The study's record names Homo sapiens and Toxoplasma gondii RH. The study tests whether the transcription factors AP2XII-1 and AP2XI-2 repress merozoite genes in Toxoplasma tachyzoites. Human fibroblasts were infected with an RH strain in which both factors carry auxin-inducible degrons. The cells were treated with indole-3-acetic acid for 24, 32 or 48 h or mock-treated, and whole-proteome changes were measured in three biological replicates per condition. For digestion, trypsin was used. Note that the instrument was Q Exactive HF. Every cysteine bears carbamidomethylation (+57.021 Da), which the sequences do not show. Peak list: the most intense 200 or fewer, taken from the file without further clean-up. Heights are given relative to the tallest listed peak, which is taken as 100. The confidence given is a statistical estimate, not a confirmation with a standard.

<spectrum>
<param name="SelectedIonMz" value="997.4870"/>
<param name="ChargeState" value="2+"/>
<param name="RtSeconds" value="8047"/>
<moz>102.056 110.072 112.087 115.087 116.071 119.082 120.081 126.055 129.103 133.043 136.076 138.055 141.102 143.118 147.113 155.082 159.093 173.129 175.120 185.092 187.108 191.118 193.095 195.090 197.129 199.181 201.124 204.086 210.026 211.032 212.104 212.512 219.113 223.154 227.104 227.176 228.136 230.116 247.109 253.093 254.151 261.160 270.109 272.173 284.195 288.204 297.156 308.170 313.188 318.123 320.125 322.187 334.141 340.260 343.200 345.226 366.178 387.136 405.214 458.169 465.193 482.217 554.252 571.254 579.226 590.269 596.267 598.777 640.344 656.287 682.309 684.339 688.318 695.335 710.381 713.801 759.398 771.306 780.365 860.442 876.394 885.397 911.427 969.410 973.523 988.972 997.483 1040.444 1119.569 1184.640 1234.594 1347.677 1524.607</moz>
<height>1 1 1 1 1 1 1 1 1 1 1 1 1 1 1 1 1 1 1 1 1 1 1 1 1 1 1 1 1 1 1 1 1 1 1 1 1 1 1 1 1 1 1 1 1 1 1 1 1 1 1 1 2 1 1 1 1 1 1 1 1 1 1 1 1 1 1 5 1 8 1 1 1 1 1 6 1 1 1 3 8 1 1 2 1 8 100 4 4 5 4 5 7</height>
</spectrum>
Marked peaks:
175.12,y1 +R
482.22,y3 +FC
596.27,y4 +N
695.34,y5 +V
969.41,y7 +NC
1040.44,y8 +A
598.78,y9++ +R
656.29,y10++ +D
713.80,y11++ +D
771.31,y12++ +D
227.18,b2 +IL
340.26,b3 +L
318.12,y2-NH3
465.19,y3-NH3
579.23,y4-NH3
590.27,y9-NH3++
1524.61,y12-NH3
199.18,a2
988.97,prec-NH3++
997.48,prec++
112.09,immonium R-NH3
120.08,immonium F
133.04,immonium C(cam)
Top candidate: ILLLDDDRANCVNFCR
How sure: very strong, 99%
Elemental formula: C83H136N26O27S2
Calculated monoisotopic mass: 1992.9510 Da
Error: +4.3 ppm
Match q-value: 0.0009
From protein: Rhoptry protein ROP9 (BN1205_103560, A0A125YHP1)
Organism: Toxoplasma gondii
Residues whose order the peaks leave open: N10-C11, F14-C15